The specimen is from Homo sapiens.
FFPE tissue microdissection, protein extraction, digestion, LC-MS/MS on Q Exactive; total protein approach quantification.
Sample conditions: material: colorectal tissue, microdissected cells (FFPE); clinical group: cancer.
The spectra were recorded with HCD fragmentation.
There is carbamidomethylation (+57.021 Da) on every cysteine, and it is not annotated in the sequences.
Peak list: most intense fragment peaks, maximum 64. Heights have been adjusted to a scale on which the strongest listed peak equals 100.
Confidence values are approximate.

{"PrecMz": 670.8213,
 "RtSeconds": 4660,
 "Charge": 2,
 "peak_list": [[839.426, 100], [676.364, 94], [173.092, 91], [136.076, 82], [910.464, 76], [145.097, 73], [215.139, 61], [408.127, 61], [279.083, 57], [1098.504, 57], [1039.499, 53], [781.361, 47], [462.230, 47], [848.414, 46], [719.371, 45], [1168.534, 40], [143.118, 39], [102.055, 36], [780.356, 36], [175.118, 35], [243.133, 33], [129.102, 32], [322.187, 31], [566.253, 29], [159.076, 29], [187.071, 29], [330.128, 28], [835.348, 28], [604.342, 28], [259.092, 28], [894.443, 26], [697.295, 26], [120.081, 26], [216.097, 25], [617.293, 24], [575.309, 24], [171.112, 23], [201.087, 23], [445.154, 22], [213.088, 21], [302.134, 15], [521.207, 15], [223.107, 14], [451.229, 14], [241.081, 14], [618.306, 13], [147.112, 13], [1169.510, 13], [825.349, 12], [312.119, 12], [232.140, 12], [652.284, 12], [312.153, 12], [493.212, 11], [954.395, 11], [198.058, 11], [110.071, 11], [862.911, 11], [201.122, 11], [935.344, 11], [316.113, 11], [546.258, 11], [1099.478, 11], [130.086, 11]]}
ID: TAEEAYTLTEGR
Reliability: 99%
PTMs: none
Formula: C56H89N15O23
Monoisotopic mass: 1339.6256 Da
Precursor mass error: +1.8 ppm
Matched intensity: 41%
Cleavages seen: 9 of 11
Protein: NAD-dependent malic enzyme, mitochondrial (ME2, P23368)
Protein positions: 429-440
Organism: Homo sapiens
Matched peaks: [(102.06, "imm E"), (136.08, "imm Y"), (145.10, "a2+"), (173.09, "b2+"), (175.12, "y1+"), (232.14, "y2+"), (302.13, "b3+"), (312.12, "internal-AEE-H2O"), (330.13, "internal-AEE"), (462.23, "y4+"), (575.31, "y5+"), (676.36, "y6+"), (839.43, "y7+"), (910.46, "y8+"), (1039.50, "y9+"), (1168.53, "y10+")]